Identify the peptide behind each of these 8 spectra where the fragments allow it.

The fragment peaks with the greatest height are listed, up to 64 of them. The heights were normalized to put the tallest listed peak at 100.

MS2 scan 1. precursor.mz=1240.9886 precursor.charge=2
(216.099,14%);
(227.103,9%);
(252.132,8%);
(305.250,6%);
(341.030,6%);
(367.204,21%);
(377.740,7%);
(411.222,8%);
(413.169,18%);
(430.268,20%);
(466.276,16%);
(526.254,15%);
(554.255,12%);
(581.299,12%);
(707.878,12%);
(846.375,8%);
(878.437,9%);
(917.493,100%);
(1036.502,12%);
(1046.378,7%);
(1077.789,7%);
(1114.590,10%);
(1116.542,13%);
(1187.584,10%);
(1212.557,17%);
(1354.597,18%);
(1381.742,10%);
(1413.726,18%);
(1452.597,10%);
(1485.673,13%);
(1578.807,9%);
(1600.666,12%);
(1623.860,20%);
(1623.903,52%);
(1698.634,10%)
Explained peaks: 367.204 y3 +ADR[+6.0201], 466.276 y4 +V, 581.299 y5 +D, 1452.597 y13, 1698.634 y15 +DM, 216.099 b2 +SQ, 878.437 y8-H3PO4, 1036.502 y10-H3PO4, 1354.597 y13-H3PO4, 1600.666 y15-H3PO4
Rank 1: SQS[+79.9663]SSLLDMGNM[+15.9949]SAS[+79.9663]DLDVADR[+6.0201]
Reliability: doubtful, 30%
Competing matches: SQSSS[+79.9663]LLDMGNM[+15.9949]SAS[+79.9663]DLDVADR[+6.0201] (doubtful, 25%); SQSS[+79.9663]SLLDMGNM[+15.9949]SAS[+79.9663]DLDVADR[+6.0201] (doubtful, 25%); anything else (doubtful, 20%)
The site of the modification is ambiguous.

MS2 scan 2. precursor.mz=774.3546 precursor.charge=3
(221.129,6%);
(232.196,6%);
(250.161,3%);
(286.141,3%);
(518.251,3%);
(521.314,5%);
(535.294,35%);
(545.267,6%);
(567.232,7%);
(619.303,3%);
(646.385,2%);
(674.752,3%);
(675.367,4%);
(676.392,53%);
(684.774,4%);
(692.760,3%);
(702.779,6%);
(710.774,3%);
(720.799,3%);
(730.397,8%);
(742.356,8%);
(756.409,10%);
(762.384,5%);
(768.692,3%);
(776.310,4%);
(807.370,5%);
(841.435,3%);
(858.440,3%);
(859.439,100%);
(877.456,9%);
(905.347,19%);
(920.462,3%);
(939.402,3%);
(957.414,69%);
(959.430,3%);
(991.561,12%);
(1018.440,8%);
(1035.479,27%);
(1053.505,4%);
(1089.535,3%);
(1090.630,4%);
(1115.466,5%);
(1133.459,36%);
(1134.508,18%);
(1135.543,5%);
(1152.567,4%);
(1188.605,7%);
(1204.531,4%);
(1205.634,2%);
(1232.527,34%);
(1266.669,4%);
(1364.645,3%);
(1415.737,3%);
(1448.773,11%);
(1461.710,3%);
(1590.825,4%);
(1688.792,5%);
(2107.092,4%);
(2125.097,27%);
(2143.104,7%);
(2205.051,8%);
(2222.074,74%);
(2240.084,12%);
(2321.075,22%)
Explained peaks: 535.294 y4, 957.414 y8, 1089.535 y9 +K[+4.0251], 545.267 y9^2+, 1188.605 y10 +V, 250.161 b2 +SR[+6.0201], 776.310 b7, 905.347 b8 +E, 1018.440 b9 +L, 1133.459 b10 +D, 567.232 b10^2+, 1232.527 b11 +V, 1364.645 b12 +K[+4.0251], 1461.710 b13 +P, 762.384 y7-H3PO4, 859.439 y8-H3PO4, 939.402 y8-H2O, 991.561 y9-H3PO4, 1090.630 y10-H3PO4, 807.370 b8-H3PO4, 920.462 b9-H3PO4, 1035.479 b10-H3PO4, 1266.669 b12-H3PO4, 1688.792 b16-H3PO4, 1204.531 a11, 232.196 int(VK[+4.0251])
Rank 1: SR[+6.0201]S[+79.9663]GSSQELDVK[+4.0251]PSAS[+79.9663]PQER[+6.0201]
Reliability: doubtful, 35%
Competing matches: SR[+6.0201]SGS[+79.9663]SQELDVK[+4.0251]PSAS[+79.9663]PQER[+6.0201] (doubtful, 25%); SR[+6.0201]SGSS[+79.9663]QELDVK[+4.0251]PSAS[+79.9663]PQER[+6.0201] (doubtful, 15%); anything else (doubtful, 25%)
The site of the modification is ambiguous.

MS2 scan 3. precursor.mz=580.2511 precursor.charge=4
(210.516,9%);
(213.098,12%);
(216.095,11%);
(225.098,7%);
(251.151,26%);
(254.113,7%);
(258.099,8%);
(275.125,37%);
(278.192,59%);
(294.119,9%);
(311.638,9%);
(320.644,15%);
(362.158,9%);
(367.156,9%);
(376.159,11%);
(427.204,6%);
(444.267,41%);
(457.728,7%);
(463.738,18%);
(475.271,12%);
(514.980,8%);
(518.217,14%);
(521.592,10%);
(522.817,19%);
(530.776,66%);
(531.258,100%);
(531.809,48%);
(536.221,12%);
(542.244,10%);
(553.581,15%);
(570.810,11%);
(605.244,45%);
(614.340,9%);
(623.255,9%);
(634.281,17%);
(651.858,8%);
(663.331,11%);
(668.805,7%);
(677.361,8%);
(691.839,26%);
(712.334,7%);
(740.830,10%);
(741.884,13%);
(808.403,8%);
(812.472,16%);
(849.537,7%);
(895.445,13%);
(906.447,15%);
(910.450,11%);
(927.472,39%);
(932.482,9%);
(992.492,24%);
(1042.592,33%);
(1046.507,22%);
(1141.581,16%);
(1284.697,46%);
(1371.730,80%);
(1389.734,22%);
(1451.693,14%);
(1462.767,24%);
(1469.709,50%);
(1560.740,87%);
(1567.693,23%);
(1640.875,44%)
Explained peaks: 278.192 y2 +PR[+6.0201], 542.244 y4 +PS[+79.9663], 668.805 y10^2+, 740.830 y12^2+ +GS, 1567.693 y13 +S, 275.125 b2 +HH, 362.158 b3 +S, 225.098 b4^2+ +S, 536.221 b5 +S, 623.255 b6 +S, 376.159 b7^2+ +Q, 444.267 y4-H3PO4, 910.450 y7-H3PO4, 663.331 y11-H3PO4^2+, 691.839 y12-H3PO4^2+, 1469.709 y13-H3PO4, 216.095 b4-H2O^2+, 605.244 b6-H2O, 367.156 b7-H2O^2+
Rank 1: HHSSSSQSGSSIQR[+6.0201]HS[+79.9663]PS[+79.9663]PR[+6.0201]
Reliability: leaning, 80%
Competing matches: HHSSSSQSGSS[+79.9663]IQR[+6.0201]HSPS[+79.9663]PR[+6.0201] (doubtful, 15%)
The site of the modification is ambiguous.

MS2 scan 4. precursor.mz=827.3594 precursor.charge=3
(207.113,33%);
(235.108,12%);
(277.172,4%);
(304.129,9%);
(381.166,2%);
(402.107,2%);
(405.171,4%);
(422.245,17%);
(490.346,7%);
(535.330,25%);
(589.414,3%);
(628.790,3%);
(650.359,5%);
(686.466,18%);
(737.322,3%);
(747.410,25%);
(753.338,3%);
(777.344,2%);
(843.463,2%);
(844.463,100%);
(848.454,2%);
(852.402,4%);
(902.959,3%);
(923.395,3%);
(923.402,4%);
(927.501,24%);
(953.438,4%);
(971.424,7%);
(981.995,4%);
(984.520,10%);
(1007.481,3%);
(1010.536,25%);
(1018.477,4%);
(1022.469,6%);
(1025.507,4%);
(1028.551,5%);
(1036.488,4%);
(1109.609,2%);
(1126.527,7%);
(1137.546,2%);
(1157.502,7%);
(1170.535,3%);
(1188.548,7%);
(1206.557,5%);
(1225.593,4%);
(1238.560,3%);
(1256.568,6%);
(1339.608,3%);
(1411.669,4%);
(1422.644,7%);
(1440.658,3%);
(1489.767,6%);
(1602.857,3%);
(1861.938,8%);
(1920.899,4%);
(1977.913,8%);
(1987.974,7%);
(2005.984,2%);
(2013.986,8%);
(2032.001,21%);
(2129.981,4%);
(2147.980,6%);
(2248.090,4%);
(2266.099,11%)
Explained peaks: 422.245 y4, 535.330 y5 +I, 650.359 y6 +D, 747.410 y7 +P, 844.463 y8 +P, 1126.527 y10 +TT[+79.9663], 1225.593 y11 +V, 1411.669 y12 +W, 1920.899 y17, 1977.913 y18 +G, 235.108 b2 +SF, 402.107 b3 +S[+79.9663], 927.501 y9-H3PO4, 1028.551 y10-H3PO4, 2147.980 y20-H3PO4, 304.129 b3-H3PO4, 777.344 b8-H3PO4, 971.424 b10-H3PO4, 1157.502 b11-H3PO4, 1256.568 b12-H3PO4, 628.790 b12-H3PO4^2+, 207.113 a2, 381.166 int(GHW)
Rank 1: SFS[+79.9663]TGSDLGHWVTT[+79.9663]PPDIPGSR[+6.0201]
Reliability: fairly confident, 85%
Competing matches: S[+79.9663]FSTGSDLGHWVTT[+79.9663]PPDIPGSR[+6.0201] (doubtful, 5%)
The site of the modification is ambiguous.

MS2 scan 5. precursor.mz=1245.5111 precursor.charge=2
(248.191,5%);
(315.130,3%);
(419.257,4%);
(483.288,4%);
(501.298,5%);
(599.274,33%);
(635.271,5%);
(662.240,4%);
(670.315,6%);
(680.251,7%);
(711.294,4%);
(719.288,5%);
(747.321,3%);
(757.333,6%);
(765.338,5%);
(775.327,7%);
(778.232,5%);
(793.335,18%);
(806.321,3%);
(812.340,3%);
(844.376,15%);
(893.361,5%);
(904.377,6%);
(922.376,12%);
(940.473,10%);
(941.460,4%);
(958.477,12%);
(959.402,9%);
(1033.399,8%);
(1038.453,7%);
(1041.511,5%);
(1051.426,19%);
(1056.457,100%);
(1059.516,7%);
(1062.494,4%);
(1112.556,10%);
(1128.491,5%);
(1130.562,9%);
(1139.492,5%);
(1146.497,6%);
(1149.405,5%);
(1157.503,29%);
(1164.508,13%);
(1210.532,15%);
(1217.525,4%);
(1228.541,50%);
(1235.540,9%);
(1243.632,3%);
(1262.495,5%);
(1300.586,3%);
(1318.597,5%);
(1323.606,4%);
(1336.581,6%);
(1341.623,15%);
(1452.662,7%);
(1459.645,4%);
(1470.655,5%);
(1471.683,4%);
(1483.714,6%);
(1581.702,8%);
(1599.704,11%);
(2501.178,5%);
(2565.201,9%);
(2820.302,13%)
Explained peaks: 248.191 y2 +PK[+4.0251], 599.274 y5 +PSS[+79.9663], 670.315 y6 +A, 844.376 y8 +SS, 959.402 y9 +D, 1056.457 y10 +P, 1157.503 y11 +T, 1228.541 y12 +A, 1341.623 y13 +I, 1470.655 y14 +E, 1599.704 y15 +E, 778.232 b7, 1149.405 b10 +IEE, 1262.495 b11 +I, 501.298 y5-H3PO4, 958.477 y10-H3PO4, 1038.453 y10-H2O, 1059.516 y11-H3PO4, 1139.492 y11-H2O, 1130.562 y12-H3PO4, 1210.532 y12-H2O, 1243.632 y13-H3PO4, 1323.606 y13-H2O, 1452.662 y14-H2O, 1581.702 y15-H2O, 315.130 b4-H3PO4, 680.251 b7-H3PO4, 793.335 b8-H3PO4, 922.376 b9-H3PO4, 1051.426 b10-H3PO4, 1164.508 b11-H3PO4, 1235.540 b12-H3PO4, 1336.581 b13-H3PO4
Rank 1: SASS[+79.9663]YSDIEEIATPDSSAPSS[+79.9663]PK[+4.0251]
Reliability: doubtful, 25%
Competing matches: SAS[+79.9663]SYSDIEEIATPDSSAPSS[+79.9663]PK[+4.0251] (doubtful, 20%); SASSYS[+79.9663]DIEEIATPDSSAPSS[+79.9663]PK[+4.0251] (doubtful, 20%); S[+79.9663]ASSYSDIEEIATPDSSAPSS[+79.9663]PK[+4.0251] (doubtful, 10%); anything else (doubtful, 25%)
The site of the modification is ambiguous.

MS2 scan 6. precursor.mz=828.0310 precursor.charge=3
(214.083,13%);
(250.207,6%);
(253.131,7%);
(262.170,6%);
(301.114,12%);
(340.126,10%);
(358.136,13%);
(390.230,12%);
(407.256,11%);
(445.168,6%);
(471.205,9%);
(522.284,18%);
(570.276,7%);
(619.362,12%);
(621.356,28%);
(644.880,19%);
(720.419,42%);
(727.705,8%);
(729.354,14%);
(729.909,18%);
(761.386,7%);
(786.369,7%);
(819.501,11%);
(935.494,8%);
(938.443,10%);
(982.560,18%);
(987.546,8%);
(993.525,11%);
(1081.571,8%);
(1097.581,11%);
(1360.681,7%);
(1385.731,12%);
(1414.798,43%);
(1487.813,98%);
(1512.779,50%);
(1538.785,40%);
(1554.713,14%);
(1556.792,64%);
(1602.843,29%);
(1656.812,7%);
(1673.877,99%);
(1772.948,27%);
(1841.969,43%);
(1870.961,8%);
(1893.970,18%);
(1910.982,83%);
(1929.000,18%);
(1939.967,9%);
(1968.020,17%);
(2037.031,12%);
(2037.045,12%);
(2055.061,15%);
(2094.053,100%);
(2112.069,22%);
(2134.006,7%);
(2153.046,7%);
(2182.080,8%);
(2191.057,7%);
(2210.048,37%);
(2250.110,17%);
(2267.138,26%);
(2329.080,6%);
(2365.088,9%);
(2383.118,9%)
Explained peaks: 407.256 y3 +QQK[+4.0251], 522.284 y4 +D, 621.356 y5 +V, 720.419 y6 +V, 982.560 y8 +YV, 1097.581 y9 +D, 1487.813 y12 +ER[+6.0201]V, 1602.843 y13 +D, 1673.877 y14 +A, 1772.948 y15 +V, 262.170 y2-NH3, 390.230 y3-NH3, 253.131 y4-NH3^2+, 1841.969 y16-H3PO4, 1929.000 y17-H3PO4, 2210.048 y20-H2O, 214.083 b3-H3PO4, 301.114 b4-H3PO4, 358.136 b5-H3PO4, 445.168 b6-H3PO4
Rank 1: S[+79.9663]SGSGSS[+79.9663]VADER[+6.0201]VDYVVVDQQK[+4.0251]
Reliability: doubtful, 35%
Competing matches: SS[+79.9663]GSGSS[+79.9663]VADER[+6.0201]VDYVVVDQQK[+4.0251] (doubtful, 20%); S[+79.9663]SGSGS[+79.9663]SVADER[+6.0201]VDYVVVDQQK[+4.0251] (doubtful, 15%); SSGS[+79.9663]GSS[+79.9663]VADER[+6.0201]VDYVVVDQQK[+4.0251] (doubtful, 15%); anything else (doubtful, 15%)
The site of the modification is ambiguous.

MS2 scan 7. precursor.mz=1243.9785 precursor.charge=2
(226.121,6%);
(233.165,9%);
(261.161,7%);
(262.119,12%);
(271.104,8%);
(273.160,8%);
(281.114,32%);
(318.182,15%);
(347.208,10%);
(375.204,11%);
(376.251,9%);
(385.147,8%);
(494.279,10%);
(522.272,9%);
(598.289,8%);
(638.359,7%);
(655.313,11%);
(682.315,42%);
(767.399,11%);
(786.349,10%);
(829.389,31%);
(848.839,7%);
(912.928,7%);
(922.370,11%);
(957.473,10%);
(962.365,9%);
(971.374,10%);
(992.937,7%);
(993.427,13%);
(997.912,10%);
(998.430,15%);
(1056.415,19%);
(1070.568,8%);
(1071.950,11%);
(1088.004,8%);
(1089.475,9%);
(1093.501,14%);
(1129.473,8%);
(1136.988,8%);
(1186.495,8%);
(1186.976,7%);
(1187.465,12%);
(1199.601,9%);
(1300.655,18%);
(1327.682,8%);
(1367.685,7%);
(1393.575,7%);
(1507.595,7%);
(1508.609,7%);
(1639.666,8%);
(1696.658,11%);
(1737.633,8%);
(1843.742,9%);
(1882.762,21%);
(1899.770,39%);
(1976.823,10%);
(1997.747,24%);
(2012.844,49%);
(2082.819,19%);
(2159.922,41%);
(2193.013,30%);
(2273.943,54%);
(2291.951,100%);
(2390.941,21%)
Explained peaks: 271.104 y2 +HD, 385.147 y3 +N, 682.315 y6 +PSI, 829.389 y7 +F, 957.473 y8 +K, 1070.568 y9 +L, 1199.601 y10 +E, 1300.655 y11 +T, 912.928 y16-NH3^2+
Rank 1: S[+79.9663]GSS[+79.9663]S[+79.9663]PDSEITELKFPSINHD
Reliability: doubtful, 30%
Competing matches: S[+79.9663]GS[+79.9663]SS[+79.9663]PDSEITELKFPSINHD (doubtful, 15%); S[+79.9663]GS[+79.9663]S[+79.9663]SPDSEITELKFPSINHD (doubtful, 10%); S[+79.9663]GSSS[+79.9663]PDS[+79.9663]EITELKFPSINHD (doubtful, 10%); anything else (doubtful, 35%)
The site of the modification is ambiguous.

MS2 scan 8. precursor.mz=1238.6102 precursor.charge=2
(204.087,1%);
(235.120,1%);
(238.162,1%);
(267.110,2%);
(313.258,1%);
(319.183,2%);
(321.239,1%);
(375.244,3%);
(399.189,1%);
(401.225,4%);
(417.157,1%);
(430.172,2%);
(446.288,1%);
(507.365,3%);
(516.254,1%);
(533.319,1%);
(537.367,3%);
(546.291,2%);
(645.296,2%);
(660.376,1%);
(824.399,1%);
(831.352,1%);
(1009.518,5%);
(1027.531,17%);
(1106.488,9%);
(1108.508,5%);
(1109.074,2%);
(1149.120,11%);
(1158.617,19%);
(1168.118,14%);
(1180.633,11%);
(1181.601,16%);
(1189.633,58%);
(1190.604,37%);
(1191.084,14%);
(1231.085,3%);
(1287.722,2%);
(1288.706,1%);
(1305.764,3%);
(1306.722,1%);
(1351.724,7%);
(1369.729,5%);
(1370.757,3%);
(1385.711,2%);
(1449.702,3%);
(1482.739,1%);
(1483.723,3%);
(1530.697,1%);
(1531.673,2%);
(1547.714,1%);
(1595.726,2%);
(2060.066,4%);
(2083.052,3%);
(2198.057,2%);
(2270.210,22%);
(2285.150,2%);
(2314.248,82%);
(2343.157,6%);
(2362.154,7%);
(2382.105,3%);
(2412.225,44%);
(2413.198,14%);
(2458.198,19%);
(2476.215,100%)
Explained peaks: 375.244 y3 +PPR[+6.0201], 537.367 y4 +R[+6.0201], 1369.729 y12, 2060.066 y19, 417.157 b3 +S[+79.9663]R[+6.0201]S, 1351.724 y12-H2O, 319.183 b3-H3PO4, 1009.518 b10-H3PO4, 1189.633 p-H3PO4^2+, 2476.215 p
Rank 1: S[+79.9663]R[+6.0201]SPGPPQVDGTPTM[+15.9949]SLER[+6.0201]PPR[+6.0201]
Reliability: doubtful, 30%
Competing matches: SR[+6.0201]S[+79.9663]PGPPQVDGTPTM[+15.9949]SLER[+6.0201]PPR[+6.0201] (doubtful, 20%); anything else (tentative, 50%)
The site of the modification is ambiguous.

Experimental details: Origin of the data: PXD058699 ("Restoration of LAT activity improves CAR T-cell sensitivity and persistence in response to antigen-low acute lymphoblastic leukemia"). The sample was taken from Homo sapiens. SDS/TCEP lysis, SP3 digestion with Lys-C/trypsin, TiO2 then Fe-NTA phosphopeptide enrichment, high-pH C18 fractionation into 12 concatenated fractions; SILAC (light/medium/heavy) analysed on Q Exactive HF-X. The sample was digested using trypsin. Spectra were acquired on Q Exactive HF-X. Where isotope peaks gave a fragment's charge, it was converted to its singly charged m/z.